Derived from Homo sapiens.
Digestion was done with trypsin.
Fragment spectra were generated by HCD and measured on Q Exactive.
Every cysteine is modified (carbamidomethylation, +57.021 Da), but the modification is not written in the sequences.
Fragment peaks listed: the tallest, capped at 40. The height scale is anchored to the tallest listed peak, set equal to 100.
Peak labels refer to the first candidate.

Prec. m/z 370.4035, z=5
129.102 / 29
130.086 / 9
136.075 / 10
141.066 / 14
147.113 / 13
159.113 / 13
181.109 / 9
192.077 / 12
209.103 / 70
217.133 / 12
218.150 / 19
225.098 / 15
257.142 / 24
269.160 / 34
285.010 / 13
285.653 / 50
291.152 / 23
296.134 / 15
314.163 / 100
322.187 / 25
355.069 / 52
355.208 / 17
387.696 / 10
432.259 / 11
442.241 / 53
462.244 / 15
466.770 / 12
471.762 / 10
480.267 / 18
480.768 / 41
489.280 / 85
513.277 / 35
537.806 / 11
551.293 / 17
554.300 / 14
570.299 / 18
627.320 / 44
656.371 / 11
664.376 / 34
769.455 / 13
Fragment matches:
* 147.11 = y1
* 218.15 = y2
* 355.21 = y3
* 442.24 = y4
* 513.28 = y5
* 257.14 = y5++
* 570.30 = y6
* 285.65 = y6++
* 627.32 = y7
* 314.16 = y7++
* 387.70 = y8++
* 291.15 = y9+++
* 209.10 = b2
* 322.19 = b3
* 551.29 = b6
* 664.38 = b7
* 432.26 = b9++
* 489.28 = b10++
* 537.81 = b11++
* 129.10 = y1-H2O
* 130.09 = y1-NH3
* 462.24 = b5-H2O
* 480.77 = b10-NH3++
* 181.11 = a2
* 225.10 = int. SH
* 296.13 = int. ASH
Possible peptides:
  AHLGTALKANPFGGASHAK (prob. 99%)
Modified residues: none
Theoretical neutral mass: 1846.9802 Da
Precursor error: +0.5 ppm
Bond coverage: 14 of 18
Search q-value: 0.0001
Order taken from the database: A1-H2, G4-A6, K8-A9